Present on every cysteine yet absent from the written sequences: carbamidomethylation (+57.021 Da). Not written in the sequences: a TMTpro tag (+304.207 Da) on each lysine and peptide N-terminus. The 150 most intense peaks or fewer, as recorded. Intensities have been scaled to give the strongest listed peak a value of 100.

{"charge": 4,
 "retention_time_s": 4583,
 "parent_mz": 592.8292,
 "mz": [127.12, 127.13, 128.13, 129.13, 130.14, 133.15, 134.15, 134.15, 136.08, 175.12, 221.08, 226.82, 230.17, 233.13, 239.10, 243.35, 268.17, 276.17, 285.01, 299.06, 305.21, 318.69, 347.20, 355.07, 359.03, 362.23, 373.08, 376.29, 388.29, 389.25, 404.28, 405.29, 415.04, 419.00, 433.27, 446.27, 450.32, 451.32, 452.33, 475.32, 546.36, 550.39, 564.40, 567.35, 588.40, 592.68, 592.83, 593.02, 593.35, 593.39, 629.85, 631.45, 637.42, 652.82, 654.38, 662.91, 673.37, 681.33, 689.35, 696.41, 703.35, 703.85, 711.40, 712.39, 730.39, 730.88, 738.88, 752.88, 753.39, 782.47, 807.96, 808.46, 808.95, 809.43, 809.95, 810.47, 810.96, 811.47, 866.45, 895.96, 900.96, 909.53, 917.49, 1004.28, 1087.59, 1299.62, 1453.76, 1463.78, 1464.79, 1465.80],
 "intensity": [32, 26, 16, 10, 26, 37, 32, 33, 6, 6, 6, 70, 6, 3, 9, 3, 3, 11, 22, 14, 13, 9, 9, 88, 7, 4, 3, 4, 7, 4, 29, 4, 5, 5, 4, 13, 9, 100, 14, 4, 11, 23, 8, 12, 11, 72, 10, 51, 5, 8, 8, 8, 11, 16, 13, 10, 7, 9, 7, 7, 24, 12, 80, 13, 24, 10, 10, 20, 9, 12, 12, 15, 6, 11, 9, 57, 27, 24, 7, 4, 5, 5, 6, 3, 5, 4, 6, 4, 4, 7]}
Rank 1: VYSGVVNSGDTVLNSVK plus a sodium ion in place of a proton (+21.982 Da), site not determined
Chance of being right: 0.90
Assignments: 451.32 = y1, 711.40 = b4, 810.47 = b5, 133.15 = reporter ion, 134.15 = reporter ion, 127.12 = reporter ion, 134.15 = reporter ion, 404.28 = b1, 130.14 = reporter ion, 127.13 = reporter ion, 811.47 = b5 iso1, 730.39 = y11++, 550.39 = y2, 128.13 = reporter ion, 452.33 = y1 iso1, 305.21 = whole tag, 654.38 = b3, 567.35 = b2, 782.47 = a5, 637.42 = y3, 129.13 = reporter ion, 629.85 = y9++, 673.37 = y10++, 136.08 = imm. Y, 909.53 = b6, 405.29 = b1 iso1, 376.29 = a1

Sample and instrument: Proteolysis: trypsin. The instrument in this experiment was Orbitrap Fusion Lumos.